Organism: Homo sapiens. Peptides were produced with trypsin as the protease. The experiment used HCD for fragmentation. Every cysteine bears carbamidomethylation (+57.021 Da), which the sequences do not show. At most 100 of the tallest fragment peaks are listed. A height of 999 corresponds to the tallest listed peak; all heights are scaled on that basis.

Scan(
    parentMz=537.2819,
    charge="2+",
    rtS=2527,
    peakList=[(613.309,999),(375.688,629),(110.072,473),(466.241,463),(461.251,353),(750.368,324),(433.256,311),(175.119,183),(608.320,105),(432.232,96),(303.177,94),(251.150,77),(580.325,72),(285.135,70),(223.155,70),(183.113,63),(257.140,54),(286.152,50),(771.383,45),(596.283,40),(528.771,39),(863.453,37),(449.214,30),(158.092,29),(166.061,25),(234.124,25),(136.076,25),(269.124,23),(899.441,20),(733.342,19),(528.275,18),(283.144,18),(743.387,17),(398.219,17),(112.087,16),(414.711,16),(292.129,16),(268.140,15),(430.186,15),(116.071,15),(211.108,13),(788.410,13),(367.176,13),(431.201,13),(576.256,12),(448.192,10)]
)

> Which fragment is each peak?
175.12 (y(1) +R), 303.18 (y(2) +Q), 466.24 (y(3) +Y), 613.31 (y(4) +F), 750.37 (y(5) +H), 375.69 (y(5)^2+), 863.45 (y(6) +L), 432.23 (y(6)^2+), 211.11 (b(2) +(pyro)-QV), 461.25 (b(4) +LH), 608.32 (b(5) +F), 771.38 (b(6) +Y), 899.44 (b(7) +Q), 158.09 (y(1)-17), 286.15 (y(2)-17), 449.21 (y(3)-17), 596.28 (y(4)-17), 733.34 (y(5)-17), 367.18 (y(5)-17^2+), 183.11 (a(2)), 433.26 (a(4)), 580.33 (a(5)), 743.39 (a(6)), 528.28 (p-18^2+), 528.77 (p-17^2+), 223.16 (internal-LH-28), 251.15 (internal-LH), 257.14 (internal-HF-28), 285.14 (internal-HF), 292.13 (internal-YQ), 398.22 (internal-LHF), 576.26 (internal-HFYQ), 110.07 (imm(H)), 112.09 (imm(R-17)), 136.08 (imm(Y))

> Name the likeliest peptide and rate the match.
(pyro)-QVLHFYQR
Estimated confidence: confident, 99%

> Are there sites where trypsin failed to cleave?
Missed sites: 0.

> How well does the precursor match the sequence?
Calc. m/z 537.2800, error +3.6 ppm.

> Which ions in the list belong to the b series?
b2, b4, b5, b6 and b7.